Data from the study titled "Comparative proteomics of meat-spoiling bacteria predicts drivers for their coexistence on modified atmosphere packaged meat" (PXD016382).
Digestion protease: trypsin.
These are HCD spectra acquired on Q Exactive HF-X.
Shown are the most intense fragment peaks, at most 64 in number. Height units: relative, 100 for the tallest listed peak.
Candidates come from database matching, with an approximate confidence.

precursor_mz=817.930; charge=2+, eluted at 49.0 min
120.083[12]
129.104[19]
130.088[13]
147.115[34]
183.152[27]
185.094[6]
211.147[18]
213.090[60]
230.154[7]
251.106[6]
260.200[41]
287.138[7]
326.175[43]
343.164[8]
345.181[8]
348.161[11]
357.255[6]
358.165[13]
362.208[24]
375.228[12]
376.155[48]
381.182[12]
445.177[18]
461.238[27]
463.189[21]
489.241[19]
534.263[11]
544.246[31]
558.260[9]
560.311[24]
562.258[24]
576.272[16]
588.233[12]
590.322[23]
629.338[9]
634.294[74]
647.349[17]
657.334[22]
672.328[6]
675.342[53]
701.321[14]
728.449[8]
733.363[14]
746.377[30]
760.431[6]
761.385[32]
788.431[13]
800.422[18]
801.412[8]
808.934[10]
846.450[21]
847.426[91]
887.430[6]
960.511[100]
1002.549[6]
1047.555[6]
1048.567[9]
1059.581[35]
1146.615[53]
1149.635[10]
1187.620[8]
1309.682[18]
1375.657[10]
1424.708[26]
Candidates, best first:
- LPDYSVITADNADIK (very high, 99%)
Modified residues: none | Formula: C72H115N17O26 | Calculated monoisotopic mass: 1633.8199 Da | Explained intensity: 67% | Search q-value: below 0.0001 | Neutral mass: 1633.845 Da
Explained peaks: 147.115 (y1), 260.200 (y2), 375.228 (y3), 560.311 (y5), 746.377 (y7), 847.426 (y8), 1059.581 (y10), 1146.615 (y11), 1309.682 (y12), 1424.708 (y13), 761.385 (y14²⁺), 211.147 (b2), 326.175 (b3), 489.241 (b4), 576.272 (b5), 675.342 (b6), 788.431 (b7), 960.511 (b9), 1375.657 (b13), 129.104 (y1-H2O), 130.088 (y1-NH3), 558.260 (b5-H2O), 657.334 (b6-H2O), 183.152 (a2), 647.349 (a6), 760.431 (a7), 185.094 (internal PD-CO), 213.090 (internal PD), 251.106 (internal YS), 376.155 (internal PDY), 463.189 (internal PDYS), 562.258 (internal PDYSV)